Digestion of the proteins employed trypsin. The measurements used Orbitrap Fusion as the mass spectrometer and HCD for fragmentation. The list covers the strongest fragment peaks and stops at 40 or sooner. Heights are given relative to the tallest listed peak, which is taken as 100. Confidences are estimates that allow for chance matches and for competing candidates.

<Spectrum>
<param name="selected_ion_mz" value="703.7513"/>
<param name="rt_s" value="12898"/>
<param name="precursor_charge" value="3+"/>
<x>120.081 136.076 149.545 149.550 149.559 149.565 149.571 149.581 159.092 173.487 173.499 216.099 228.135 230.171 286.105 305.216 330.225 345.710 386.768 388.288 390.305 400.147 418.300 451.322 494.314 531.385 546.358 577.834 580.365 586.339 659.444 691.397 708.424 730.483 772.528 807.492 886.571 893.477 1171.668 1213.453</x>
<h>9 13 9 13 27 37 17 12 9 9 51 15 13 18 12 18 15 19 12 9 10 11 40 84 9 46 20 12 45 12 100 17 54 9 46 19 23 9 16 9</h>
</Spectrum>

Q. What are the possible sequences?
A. [TMTpro]-IIQINTDSLVQEK[TMTpro] (confidence 99%)

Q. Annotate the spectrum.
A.
451.322	y1+
580.365	y2+
708.424	y3+
807.492	y4+
418.300	b1+
531.385	b2+
659.444	b3+
772.528	b4+
886.571	b5+
691.397	y3-NH3+
345.710	y3-H2O++
1171.668	b8-H2O+
390.305	a1+
216.099	internal NT
228.135	internal IN
305.216	tag ion

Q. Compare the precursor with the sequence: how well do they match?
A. The theoretical m/z is 703.7519, which gives an error of -0.8 ppm.

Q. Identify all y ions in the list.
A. y1, y2, y3 and y4.

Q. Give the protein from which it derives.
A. Dedicator of cytokinesis protein 11 (Dock11, A2AF47), residues 270 to 282.